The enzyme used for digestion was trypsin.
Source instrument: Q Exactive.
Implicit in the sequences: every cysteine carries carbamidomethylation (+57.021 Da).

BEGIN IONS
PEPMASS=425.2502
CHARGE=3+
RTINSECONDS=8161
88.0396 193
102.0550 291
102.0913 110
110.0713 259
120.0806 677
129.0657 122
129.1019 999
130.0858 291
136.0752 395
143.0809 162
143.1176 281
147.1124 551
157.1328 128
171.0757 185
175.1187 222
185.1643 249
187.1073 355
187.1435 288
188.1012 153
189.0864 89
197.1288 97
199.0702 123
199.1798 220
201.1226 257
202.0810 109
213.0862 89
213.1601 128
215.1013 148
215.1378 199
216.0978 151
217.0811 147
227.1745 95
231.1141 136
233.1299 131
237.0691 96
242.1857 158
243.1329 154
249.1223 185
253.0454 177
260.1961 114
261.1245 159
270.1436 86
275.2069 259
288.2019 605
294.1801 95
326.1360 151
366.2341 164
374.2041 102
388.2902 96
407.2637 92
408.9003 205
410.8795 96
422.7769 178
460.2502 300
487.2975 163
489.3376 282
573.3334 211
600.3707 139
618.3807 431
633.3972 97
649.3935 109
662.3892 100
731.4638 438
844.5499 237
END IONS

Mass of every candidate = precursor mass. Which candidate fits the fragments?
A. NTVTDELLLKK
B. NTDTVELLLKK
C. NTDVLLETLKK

The peptide is NTDVLLETLKK (C).

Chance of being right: 99%
Explained peaks: y1 at 147.1124; y2 at 275.2069; y3 at 388.2902; y4 at 489.3376; y5 at 618.3807; y6 at 731.4638; y6++ at 366.2341; y7 at 844.5499; y7++ at 422.7769; b2 at 216.0978; y1-H2O at 129.1019; y1-NH3 at 130.0858; y5-H2O at 600.3707; b2-NH3 at 199.0702; a2 at 188.1012; immonium D at 88.0396; immonium E at 102.0550